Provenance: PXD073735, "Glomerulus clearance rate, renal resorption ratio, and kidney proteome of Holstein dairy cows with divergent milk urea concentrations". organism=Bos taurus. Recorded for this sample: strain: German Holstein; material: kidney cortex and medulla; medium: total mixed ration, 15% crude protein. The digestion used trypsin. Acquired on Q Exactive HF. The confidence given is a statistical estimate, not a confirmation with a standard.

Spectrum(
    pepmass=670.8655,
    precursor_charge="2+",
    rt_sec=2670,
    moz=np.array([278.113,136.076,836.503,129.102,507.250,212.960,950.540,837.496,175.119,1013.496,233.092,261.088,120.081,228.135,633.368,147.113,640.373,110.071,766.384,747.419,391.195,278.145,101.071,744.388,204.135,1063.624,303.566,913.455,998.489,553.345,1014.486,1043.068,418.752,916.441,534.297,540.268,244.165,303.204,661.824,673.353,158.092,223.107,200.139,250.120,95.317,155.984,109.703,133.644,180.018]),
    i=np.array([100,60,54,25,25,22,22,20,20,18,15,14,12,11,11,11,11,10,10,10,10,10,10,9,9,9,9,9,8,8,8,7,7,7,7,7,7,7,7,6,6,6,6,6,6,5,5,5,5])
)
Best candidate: YNINPVSLHVGK
Match probability: 0.90
Competing matches: -
Molecular formula: C61H97N17O17; Monoisotopic mass: 1339.7248 Da; Mass error: -6.3 ppm; Share of listed intensity explained: 57%; Bond coverage: 8 of 11; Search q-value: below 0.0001; Protein's organism: Bos taurus; Neutral mass: 1339.716 Da; Residues the ladder does not order: Y1-N2, P5-V6, L8-H9
Ion assignments:
imm(H)	110.07
y1-H2O+	129.10
imm(Y)	136.08
y1+	147.11
internal-NI-CO	200.14
y2+	204.14
internal-NI	228.14
a2+	250.12
b2-NH3+	261.09
b2+	278.11
y3+	303.20
b3+	391.20
y8++	418.75
y5+	553.35
internal-PVSLHV	633.37
y6+	640.37
y8+	836.50
y9+	950.54
y10+	1063.62